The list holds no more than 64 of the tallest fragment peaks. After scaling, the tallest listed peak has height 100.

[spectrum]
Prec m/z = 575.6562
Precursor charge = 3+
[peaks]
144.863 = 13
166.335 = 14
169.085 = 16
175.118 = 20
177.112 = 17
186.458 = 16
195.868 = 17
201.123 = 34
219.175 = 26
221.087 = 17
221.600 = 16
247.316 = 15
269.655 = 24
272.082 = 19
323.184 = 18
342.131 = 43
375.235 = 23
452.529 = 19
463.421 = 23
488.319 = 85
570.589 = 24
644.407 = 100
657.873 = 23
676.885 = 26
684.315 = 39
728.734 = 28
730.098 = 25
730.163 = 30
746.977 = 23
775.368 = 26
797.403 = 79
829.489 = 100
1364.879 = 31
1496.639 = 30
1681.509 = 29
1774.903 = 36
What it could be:
1. DPEITQLVNAGVLTVR (99%)
PTMs: none; Chemical formula: C75H129N21O25; Calculated mass: 1723.9468 Da; Precursor error: -0.0 ppm; Intensity explained: 47%; Bond coverage: 8 of 15; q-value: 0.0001; Precursor neutral mass: 1723.947 Da
Peak annotations:
ion	m/z
y1	175.118
y3	375.235
y4	488.319
y6	644.407
y8	829.489
b3	342.131
b6	684.315
b7	797.403
internal TV	201.123

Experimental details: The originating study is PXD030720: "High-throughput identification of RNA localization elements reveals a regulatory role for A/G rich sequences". Sampled organism(s): Mus musculus. Digestion: trypsin. The mass spectrometer used for acquisition was Q Exactive HF. Processing: isotope clusters collapsed and converted to charge 1; other peaks left as measured.